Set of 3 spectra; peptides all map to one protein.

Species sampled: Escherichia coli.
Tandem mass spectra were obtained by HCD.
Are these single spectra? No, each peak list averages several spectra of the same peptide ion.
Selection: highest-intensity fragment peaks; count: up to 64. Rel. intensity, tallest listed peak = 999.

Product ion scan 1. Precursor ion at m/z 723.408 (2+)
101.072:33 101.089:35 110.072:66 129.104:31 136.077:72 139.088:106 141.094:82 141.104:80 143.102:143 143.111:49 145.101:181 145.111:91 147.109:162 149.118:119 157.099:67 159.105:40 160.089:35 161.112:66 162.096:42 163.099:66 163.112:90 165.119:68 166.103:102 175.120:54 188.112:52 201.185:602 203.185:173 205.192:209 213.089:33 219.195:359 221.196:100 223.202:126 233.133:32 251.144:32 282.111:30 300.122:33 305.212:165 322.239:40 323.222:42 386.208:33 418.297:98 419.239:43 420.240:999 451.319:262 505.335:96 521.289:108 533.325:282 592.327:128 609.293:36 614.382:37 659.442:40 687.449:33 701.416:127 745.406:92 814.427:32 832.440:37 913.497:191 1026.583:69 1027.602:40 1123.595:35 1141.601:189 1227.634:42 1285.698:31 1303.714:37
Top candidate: (+304.21)-DLPDSYK(+304.21)
Confidence in the match: 99%
Interpreted peaks:
451.319 y1
614.382 y2
701.416 y3
913.497 y5
1026.583 y6
420.240 b1
533.325 b2
745.406 b4
832.440 b5
814.427 b5-H2O
505.335 a2
282.111 int PDS-H2O
300.122 int PDS
136.077 immonium Y
305.212 tag ion
1027.602 y6 isotope

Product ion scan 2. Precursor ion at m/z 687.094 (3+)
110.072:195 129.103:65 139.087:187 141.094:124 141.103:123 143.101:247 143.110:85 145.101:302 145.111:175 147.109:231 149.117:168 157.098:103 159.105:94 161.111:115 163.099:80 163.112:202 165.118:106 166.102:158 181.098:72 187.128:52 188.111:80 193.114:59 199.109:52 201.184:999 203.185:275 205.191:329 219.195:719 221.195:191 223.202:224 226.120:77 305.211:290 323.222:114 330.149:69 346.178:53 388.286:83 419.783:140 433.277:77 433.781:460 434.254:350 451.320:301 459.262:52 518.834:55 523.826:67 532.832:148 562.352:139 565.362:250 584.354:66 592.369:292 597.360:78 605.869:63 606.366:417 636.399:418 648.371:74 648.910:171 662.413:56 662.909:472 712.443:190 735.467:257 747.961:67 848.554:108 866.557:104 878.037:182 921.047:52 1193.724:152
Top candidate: (+304.21)-EK(+304.21)PTFLVANK(+304.21)
Confidence in the match: 99%
Interpreted peaks:
451.320 y1
565.362 y2
636.399 y3
735.467 y4
848.554 y5
1193.724 y8
597.360 y8²⁺
434.254 b1
866.557 b2
433.781 b2²⁺
532.832 b4²⁺
606.366 b5²⁺
662.909 b6²⁺
712.443 b7²⁺
747.961 b8²⁺
523.826 b4-H2O²⁺
346.178 int PTF
459.262 int PTFL
305.211 tag ion

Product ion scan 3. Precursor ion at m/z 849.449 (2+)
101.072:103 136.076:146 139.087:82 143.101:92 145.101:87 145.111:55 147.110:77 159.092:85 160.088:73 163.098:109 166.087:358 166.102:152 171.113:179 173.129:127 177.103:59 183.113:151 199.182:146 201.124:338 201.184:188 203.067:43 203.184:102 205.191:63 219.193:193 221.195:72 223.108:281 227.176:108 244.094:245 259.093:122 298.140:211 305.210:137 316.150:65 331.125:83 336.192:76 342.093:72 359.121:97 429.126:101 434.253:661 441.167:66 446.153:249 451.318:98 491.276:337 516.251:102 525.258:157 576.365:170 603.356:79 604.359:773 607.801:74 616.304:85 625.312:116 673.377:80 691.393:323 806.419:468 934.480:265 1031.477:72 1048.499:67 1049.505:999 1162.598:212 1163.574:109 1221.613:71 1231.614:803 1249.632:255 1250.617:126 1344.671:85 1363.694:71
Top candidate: (+304.21)-EGISDQDLSLLGF
Confidence in the match: 99%
Interpreted peaks:
166.087 y1
223.108 y2
336.192 y3
434.253 b1
491.276 b2
604.359 b3
691.393 b4
806.419 b5
934.480 b6
1049.505 b7
1162.598 b8
1249.632 b9
673.377 b4-H2O
1231.614 b9-H2O
576.365 a3
1221.613 a9
171.113 int GI
173.129 int IS-CO
183.113 int IS-H2O
199.182 int LL-CO
201.124 int IS
203.067 int SD
227.176 int LL
244.094 int DQ
298.140 int ISD-H2O
316.150 int ISD
331.125 int SDQ
359.121 int DQD
446.153 int SDQD
101.072 immonium Q
305.210 tag ion
1250.617 b9 isotope

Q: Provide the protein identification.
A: GTPase Der (der, P0A6P5).

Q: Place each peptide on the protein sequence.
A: EKPTFLVANK (110-119), EGISDQDLSLLGF (296-308), DLPDSYK (429-435).

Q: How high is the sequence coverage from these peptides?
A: Together they cover 30 out of 490 residues (6%).